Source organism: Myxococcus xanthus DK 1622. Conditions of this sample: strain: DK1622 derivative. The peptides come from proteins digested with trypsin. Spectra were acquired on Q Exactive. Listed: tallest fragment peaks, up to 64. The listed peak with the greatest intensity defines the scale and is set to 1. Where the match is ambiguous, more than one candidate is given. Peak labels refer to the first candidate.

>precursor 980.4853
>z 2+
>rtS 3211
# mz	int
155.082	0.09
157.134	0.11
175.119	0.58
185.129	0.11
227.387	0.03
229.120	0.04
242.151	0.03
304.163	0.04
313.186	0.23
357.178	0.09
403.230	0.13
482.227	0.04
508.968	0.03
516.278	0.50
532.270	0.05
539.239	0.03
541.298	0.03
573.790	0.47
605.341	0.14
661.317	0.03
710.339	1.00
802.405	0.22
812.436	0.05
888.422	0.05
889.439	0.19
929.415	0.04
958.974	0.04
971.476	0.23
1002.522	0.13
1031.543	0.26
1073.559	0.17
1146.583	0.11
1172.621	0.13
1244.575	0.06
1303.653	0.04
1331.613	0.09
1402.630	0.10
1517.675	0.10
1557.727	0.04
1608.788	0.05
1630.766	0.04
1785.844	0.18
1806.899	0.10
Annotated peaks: 175.119 [y1 +R], 304.163 [y2 +E], 403.230 [y3 +V], 532.270 [y4 +E], 661.317 [y5 +E], 1031.543 [y8 +TLR], 516.278 [y8^2], 1146.583 [y9 +D], 573.790 [y9^2], 710.339 [y12^2 +ASD], 888.422 [y15^2 +QLD], 185.129 [b2 +AL], 313.186 [b3 +Q], 541.298 [b5 +LD], 929.415 [b9], 1557.727 [b14], 1785.844 [b16 +VE], 1244.575 [y10-NH3], 1331.613 [y11-NH3], 1402.630 [y12-NH3], 1517.675 [y13-NH3], 1630.766 [y14-NH3], 157.134 [a2], 971.476 [precursor-H2O^2], 229.120 [int. LD], 242.151 [int. LQ], 357.178 [int. QLD]
Candidate: ALQLDASDDTLREEVER (almost certain)
Share of listed intensity explained: 76%; Bonds covered: 10 of 16; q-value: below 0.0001; Protein match: Adventurous gliding motility protein AgmK (agmK, Q1D2V1); Species: Myxococcus xanthus; Order taken from the database: A1-L2, L4-D5, A6-D8, T10-R12